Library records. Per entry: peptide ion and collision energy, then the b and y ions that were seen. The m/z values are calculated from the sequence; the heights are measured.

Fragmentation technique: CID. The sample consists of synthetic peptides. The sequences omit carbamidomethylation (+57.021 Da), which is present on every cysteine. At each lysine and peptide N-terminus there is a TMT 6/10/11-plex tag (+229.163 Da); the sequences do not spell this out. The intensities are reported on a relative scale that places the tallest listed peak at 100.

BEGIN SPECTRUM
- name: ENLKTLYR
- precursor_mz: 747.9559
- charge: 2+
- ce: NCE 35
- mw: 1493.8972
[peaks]
* 338.182  7 <y2>
* 359.213  25 <b1>
* 451.266  14 <y3>
* 472.302  9 <b4++>
* 473.256  26 <b2>
* 511.832  7 <y6++>
* 522.826  19 <b5++>
* 552.314  25 <y4>
* 568.853  100 <y7++>
* 579.368  35 <b6++>
* 586.340  17 <b3>
* 660.900  96 <b7++>
* 909.572  19 <y5>
* 943.598  20 <b4>
* 1022.656  15 <y6>
* 1044.645  11 <b5>
* 1136.699  35 <y7>
* 1157.729  17 <b6>
* 1320.793  68 <b7>
END SPECTRUM

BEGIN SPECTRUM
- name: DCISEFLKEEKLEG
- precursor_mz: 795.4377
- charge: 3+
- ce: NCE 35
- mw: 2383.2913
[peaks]
* 345.197  37 <b1>
* 505.228  28 <b2>
* 618.312  25 <b3>
* 645.887  50 <y7++>
* 675.424  66 <y4>
* 702.429  25 <y8++>
* 705.344  28 <b4>
* 726.402  97 <b8++>
* 775.963  100 <y9++>
* 804.466  19 <y5>
* 834.386  53 <b5>
* 840.485  19 <y10++>
* 855.445  69 <b10++>
* 884.001  53 <y11++>
* 933.509  34 <y6>
* 940.543  25 <y12++>
* 981.455  31 <b6>
* 1020.558  78 <y13++>
* 1034.074  6 <b11++>
* 1094.539  22 <b7>
* 1290.767  12 <y7>
* 1403.851  3 <y8>
END SPECTRUM

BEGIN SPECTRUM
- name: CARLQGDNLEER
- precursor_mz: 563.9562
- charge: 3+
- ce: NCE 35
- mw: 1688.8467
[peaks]
* 175.119  5 <y1>
* 304.162  32 <y2>
* 309.173  2 <b3++>
* 388.183  1 <y6++>
* 390.201  2 <b1>
* 416.693  2 <y7++>
* 429.745  2 <b5++>
* 433.204  4 <y3>
* 458.255  3 <b6++>
* 461.238  3 <b2>
* 480.723  2 <y8++>
* 515.769  49 <b7++>
* 537.265  22 <y9++>
* 546.288  14 <y4>
* 572.790  7 <b8++>
* 615.315  10 <y10++>
* 617.339  2 <b3>
* 629.332  9 <b9++>
* 650.834  1 <y11++>
* 660.331  16 <y5>
* 693.854  100 <b10++>
* 730.423  3 <b4>
* 758.375  23 <b11++>
* 775.358  2 <y6>
* 832.380  3 <y7>
END SPECTRUM

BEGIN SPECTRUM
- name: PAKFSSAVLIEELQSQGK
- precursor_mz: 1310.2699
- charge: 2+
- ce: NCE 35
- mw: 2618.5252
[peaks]
* 376.276  3 <y1>
* 398.260  3 <b2>
* 433.297  14 <y2>
* 561.356  7 <y3>
* 648.388  22 <y4>
* 680.424  6 <b9++>
* 736.966  5 <b10++>
* 755.518  27 <b3>
* 776.446  15 <y5>
* 801.487  8 <b11++>
* 866.008  15 <b12++>
* 889.530  35 <y6>
* 902.586  17 <b4>
* 922.550  7 <b13++>
* 933.015  3 <y15++>
* 986.580  3 <b14++>
* 989.618  18 <b5>
* 1018.573  45 <y7>
* 1030.096  2 <b15++>
* 1076.651  13 <b6>
* 1094.125  5 <b16++>
* 1111.643  15 <y16++>
* 1122.636  6 <b17++>
* 1147.688  78 <b7>
* 1246.756  100 <b8>
* 1260.700  56 <y9>
* 1359.840  55 <b9>
* 1373.784  48 <y10>
* 1472.852  83 <y11>
* 1543.889  17 <y12>
* 1601.967  46 <b11>
* 1630.921  18 <y13>
* 1717.953  28 <y14>
* 1731.009  40 <b12>
* 1844.093  26 <b13>
* 1865.022  40 <y15>
* 1972.152  27 <b14>
END SPECTRUM

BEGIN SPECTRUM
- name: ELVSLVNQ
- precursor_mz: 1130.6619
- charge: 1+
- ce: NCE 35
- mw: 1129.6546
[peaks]
* 359.213  6 <b1>
* 472.297  13 <b2>
* 571.365  29 <b3>
* 658.397  25 <b4>
* 771.481  48 <b5>
* 772.456  2 <y7>
* 870.550  100 <b6>
* 984.593  46 <b7>
END SPECTRUM

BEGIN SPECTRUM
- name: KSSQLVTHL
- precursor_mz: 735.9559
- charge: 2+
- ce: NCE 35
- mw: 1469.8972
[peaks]
* 269.161  12 <y2>
* 370.208  9 <y3>
* 445.279  5 <b4++>
* 469.277  4 <y4>
* 501.821  15 <b5++>
* 551.355  32 <b6++>
* 582.361  4 <y5>
* 587.428  10 <b1>
* 601.879  65 <b7++>
* 670.409  100 <b8++>
* 674.460  10 <b2>
* 710.420  3 <y6>
* 797.452  2 <y7>
* 889.551  8 <b4>
* 1002.635  13 <b5>
* 1101.703  35 <b6>
* 1202.751  27 <b7>
END SPECTRUM